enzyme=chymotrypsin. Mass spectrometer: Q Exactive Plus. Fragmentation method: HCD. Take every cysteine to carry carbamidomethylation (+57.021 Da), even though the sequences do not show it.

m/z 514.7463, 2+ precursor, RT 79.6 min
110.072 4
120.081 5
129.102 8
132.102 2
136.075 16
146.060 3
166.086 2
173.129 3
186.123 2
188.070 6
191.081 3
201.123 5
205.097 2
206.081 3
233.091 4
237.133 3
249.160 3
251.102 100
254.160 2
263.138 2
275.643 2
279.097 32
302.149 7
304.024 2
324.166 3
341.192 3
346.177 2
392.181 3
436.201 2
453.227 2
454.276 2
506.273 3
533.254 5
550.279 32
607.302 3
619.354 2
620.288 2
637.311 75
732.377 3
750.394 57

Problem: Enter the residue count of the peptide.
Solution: 8 residues long.

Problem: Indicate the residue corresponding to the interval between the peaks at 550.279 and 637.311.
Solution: Gap: 87.032 | Match: serine (S) | Residue mass: 87.032

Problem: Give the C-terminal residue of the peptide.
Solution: M, methionine.

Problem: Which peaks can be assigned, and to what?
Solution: 453.23 -> y3 +RFM, 550.28 -> y4 +P, 275.64 -> y4(2+), 637.31 -> y5 +S, 750.39 -> y6 +I, 279.10 -> b2 +DY, 392.18 -> b3 +I, 436.20 -> y3-17, 533.25 -> y4-17, 620.29 -> y5-17, 251.10 -> a2, 173.13 -> internal-IS-28, 201.12 -> internal-IS, 254.16 -> internal-PR, 341.19 -> internal-SPR, 454.28 -> internal-ISPR, 120.08 -> imm F, 136.08 -> imm Y

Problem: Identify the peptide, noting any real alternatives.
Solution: DYISPRFM, probability 99%

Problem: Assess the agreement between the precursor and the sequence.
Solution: The error is -1.6 ppm relative to the theoretical m/z of 514.7471.

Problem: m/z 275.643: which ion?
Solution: m/z 275.643 = y4(2+); the last 4 residues (PRFM), charge 2+.